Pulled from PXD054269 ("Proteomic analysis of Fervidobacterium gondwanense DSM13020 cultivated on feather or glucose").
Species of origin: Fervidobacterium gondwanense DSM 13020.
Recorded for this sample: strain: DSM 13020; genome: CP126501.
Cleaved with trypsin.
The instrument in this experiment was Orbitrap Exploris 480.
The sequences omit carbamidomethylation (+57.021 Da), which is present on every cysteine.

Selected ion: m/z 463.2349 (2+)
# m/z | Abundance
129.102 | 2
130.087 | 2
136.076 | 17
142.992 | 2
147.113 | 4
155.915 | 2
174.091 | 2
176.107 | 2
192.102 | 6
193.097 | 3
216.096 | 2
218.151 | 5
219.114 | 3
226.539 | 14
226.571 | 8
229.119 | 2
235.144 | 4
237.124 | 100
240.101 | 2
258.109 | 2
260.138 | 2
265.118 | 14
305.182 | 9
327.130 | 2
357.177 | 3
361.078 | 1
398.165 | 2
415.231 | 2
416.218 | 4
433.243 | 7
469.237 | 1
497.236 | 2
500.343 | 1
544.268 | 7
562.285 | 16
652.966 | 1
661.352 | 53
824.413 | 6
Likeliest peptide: TYVEQSAK
P(correct): 99%
PTMs: none
Elemental formula: C40H64N10O15
Monoisotopic mass: 924.4553 Da
Mass error: -0.0 ppm
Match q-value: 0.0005
Source protein: Carbohydrate ABC transporter substrate-binding protein, CUT1 family (SAMN02745226_01350, A0A1M7SYG6)
Location: 268-275
Organism: Fervidobacterium gondwanense
Neutral mass: 924.455 Da
Stretches of unproven order: none
Labelled peaks:
y1+: 147.113
y2+: 218.151
y3+: 305.182
y4+: 433.243
y5+: 562.285
y6+: 661.352
y7+: 824.413
b2+: 265.118
y1-H2O+: 129.102
y1-NH3+: 130.087
y4-H2O+: 415.231
y4-NH3+: 416.218
y5-H2O+: 544.268
a2+: 237.124
internal QS: 216.096
internal VE: 229.119
internal EQ-H2O: 240.101
internal EQ: 258.109
internal VEQ: 357.177
Y immonium: 136.076